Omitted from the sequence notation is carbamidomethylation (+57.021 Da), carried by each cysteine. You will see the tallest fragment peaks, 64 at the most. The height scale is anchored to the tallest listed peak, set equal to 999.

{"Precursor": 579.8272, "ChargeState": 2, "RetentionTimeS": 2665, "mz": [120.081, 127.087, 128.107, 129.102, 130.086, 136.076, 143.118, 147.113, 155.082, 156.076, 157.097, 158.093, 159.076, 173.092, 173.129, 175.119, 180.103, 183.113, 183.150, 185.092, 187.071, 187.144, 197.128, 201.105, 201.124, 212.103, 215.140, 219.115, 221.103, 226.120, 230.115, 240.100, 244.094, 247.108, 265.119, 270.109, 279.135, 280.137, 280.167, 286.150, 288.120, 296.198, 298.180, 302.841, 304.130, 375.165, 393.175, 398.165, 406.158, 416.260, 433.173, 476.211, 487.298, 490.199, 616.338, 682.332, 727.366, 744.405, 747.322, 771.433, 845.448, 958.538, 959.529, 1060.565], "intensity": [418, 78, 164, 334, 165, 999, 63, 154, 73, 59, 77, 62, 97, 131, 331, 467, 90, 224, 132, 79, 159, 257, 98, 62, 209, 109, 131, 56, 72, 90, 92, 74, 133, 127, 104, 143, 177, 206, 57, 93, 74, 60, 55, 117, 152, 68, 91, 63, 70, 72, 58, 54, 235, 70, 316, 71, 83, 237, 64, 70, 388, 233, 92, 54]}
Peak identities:
175.119	y1
416.260	y3
487.298	y4
616.338	y5
744.405	y6
845.448	y7
958.538	y8
201.124	b2
158.093	y1-NH3
286.150	y2-NH3
727.366	y6-NH3
183.113	b2-H2O
296.198	b3-H2O
173.129	a2
Rank 1: VTLTQEALQR - 0.99
Monoisotopic mass: 1157.6404 Da
Mass error: -0.5 ppm
Bond coverage: 7 of 9
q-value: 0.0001
Observed mass: 1157.640 Da
Stretches of unproven order: V1-T2, L8-Q9

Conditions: Organisms in this study: Candida albicans and Proteus mirabilis HI4320. The sample was digested using trypsin. The instrument was Q Exactive HF.